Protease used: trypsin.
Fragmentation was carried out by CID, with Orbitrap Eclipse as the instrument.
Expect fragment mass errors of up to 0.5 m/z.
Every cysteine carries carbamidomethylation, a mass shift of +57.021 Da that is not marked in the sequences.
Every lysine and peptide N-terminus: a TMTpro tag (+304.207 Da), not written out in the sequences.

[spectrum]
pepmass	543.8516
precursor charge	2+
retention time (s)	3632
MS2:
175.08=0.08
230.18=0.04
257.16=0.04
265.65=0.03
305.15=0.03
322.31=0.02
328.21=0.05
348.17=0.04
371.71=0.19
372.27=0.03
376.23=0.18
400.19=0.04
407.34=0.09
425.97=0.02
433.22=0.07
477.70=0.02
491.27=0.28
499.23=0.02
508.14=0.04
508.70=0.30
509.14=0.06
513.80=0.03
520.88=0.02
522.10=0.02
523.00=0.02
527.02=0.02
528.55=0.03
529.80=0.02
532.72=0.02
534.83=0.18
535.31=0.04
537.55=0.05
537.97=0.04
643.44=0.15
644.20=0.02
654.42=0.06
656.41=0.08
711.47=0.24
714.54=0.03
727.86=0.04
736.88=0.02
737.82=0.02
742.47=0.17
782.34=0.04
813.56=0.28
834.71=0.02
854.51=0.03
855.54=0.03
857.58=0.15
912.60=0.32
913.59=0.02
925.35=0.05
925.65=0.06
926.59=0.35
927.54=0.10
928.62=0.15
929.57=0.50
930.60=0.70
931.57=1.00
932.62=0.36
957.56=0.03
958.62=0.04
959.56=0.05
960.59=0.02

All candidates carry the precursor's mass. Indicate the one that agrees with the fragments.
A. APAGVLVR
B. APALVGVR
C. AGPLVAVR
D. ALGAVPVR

AGPLVAVR, option C. Matched b and y ions stand at 5 for A, 5 for B, 10 for C and 6 for D.

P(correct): 0.99
Explained peaks: y1 (175.08), y2-NH3 (257.16), a1 (348.17), b1 (376.23), b2 (433.22), p-H2O²⁺ (534.83), b4 (643.44), y6 (654.42), y7 (711.47), b5 (742.47), b6 (813.56), b7 (912.60), b7 13C (913.59)